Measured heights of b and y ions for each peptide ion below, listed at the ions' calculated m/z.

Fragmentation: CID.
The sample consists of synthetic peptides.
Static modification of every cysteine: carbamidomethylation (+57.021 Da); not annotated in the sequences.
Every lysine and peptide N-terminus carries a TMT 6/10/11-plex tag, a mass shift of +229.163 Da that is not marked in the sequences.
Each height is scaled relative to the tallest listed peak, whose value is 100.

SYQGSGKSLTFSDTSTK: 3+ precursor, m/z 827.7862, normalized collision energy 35
317.2022 4 (b1)
376.2757 11 (y1)
477.3234 8 (y2)
480.2656 6 (b2)
507.7689 1 (y7^2)
564.3555 9 (y3)
583.8322 12 (b7^2)
608.3242 7 (b3)
614.8348 1 (y9^2)
627.3481 17 (b8^2)
658.3508 1 (y10^2)
665.4031 54 (y4)
683.8902 30 (b9^2)
734.4140 31 (b10^2)
752.3776 5 (b5)
780.4301 10 (y5)
807.9482 27 (b11^2)
809.3991 13 (b6)
836.9797 2 (y11^2)
851.4642 9 (b12^2)
865.4905 6 (y12^2)
867.4621 16 (y6)
908.9777 100 (b13^2)
937.5172 21 (y14^2)
959.5015 7 (b14^2)
1001.5465 10 (y15^2)
1003.0176 6 (b15^2)
1014.5305 19 (y7)
1053.5414 4 (b16^2)
1083.0781 15 (y16^2)
1115.5781 11 (y8)
1166.6570 3 (b7)
1228.6622 4 (y9)
1253.6890 2 (b8)
1315.6943 3 (y10)

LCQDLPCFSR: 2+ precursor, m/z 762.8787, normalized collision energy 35
343.2543 5 (b1)
409.2194 1 (y3)
503.2849 4 (b2)
569.2501 2 (y4)
631.3435 5 (b3)
666.3028 16 (y5)
746.3704 100 (b4)
779.3868 90 (y6)
859.4545 27 (b5)
894.4138 4 (y7)
1022.4724 3 (y8)
1116.5380 4 (b7)
1182.5031 15 (y9)
1263.6063 3 (b8)
1350.6383 4 (b9)

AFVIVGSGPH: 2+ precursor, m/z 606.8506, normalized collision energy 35
253.1295 33 (y2)
301.2073 13 (b1)
310.1510 21 (y3)
397.1830 19 (y4)
448.2757 18 (b2)
454.2045 61 (y5)
456.7505 2 (y9^2)
547.3442 47 (b3)
553.2729 33 (y6)
660.4282 100 (b4)
666.3569 16 (y7)
759.4966 86 (b5)
765.4254 9 (y8)
816.5181 44 (b6)
903.5501 44 (b7)
912.4938 16 (y9)
960.5716 73 (b8)
1057.6244 14 (b9)

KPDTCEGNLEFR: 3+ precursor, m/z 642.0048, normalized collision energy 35
294.2177 9 (b1^2)
322.1874 38 (y2)
400.2575 90 (b3^2)
432.7141 1 (y7^2)
451.2299 3 (y3)
530.7967 4 (b5^2)
564.3140 1 (y4)
587.4281 8 (b1)
595.3180 16 (b6^2)
620.7668 5 (y10^2)
623.8287 2 (b7^2)
669.2932 3 (y11^2)
680.8502 8 (b8^2)
735.3784 7 (y6)
737.3922 17 (b9^2)
799.5078 3 (b3)
801.9135 100 (b10^2)
864.4210 2 (y7)
875.4478 5 (b11^2)
1024.4517 1 (y8)
1125.4994 22 (y9)
1337.5791 5 (y11)

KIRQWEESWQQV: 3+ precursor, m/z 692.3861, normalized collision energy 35
246.1448 2 (y2)
585.8792 2 (b5^2)
647.3148 8 (y5)
650.4005 6 (b6^2)
714.9218 14 (b7^2)
744.8651 2 (y11^2)
758.4378 20 (b8^2)
851.4775 22 (b9^2)
915.5068 100 (b10^2)
979.5361 12 (b11^2)